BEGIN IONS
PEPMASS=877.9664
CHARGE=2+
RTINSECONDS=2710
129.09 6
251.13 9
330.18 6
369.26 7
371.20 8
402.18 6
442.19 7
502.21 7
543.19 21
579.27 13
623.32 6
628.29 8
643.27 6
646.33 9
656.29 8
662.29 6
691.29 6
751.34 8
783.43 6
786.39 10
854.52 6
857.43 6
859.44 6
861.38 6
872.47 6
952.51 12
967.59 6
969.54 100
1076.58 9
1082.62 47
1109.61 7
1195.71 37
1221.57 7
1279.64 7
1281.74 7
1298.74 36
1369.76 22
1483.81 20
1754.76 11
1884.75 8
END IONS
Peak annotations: int(CIL) at 330.18, int(NACI) at 402.18, b6-17 at 543.19, y5 at 646.33, b7-17 at 656.29, y14-17^2 at 783.43, b8 at 786.39, y7 at 872.47, y8-17 at 952.51, y8 at 969.54, y9 at 1082.62, b11 at 1109.61, y10 at 1195.71, y11 at 1298.74, y12 at 1369.76, y13 at 1483.81
Candidate peptides:
* DGVNACILPLLQIDRD [near certain, 99%]
Elemental formula: C75H127N21O25S | Error: +8.5 ppm | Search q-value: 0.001 | Protein's organism: Homo sapiens | Precursor neutral mass: 1753.918 Da | Residues the ladder does not order: D1-V3, Q12-D16

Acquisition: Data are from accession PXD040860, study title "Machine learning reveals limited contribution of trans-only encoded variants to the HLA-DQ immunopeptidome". Taxon: Homo sapiens. The sample: run type: fraction series; strain: IHW09013; material: HLA-homozygous B lymphoblastoid cells; medium: RPMI with 15% fetal bovine serum and sodium pyruvate; extract: HLA-DQ-bound peptides (SPVL3 antibody affinity eluate); fraction: RP-HPLC fraction 26. Was there a digestion step? No, the peptides were measured without protease treatment. Data were collected on TripleTOF 5600.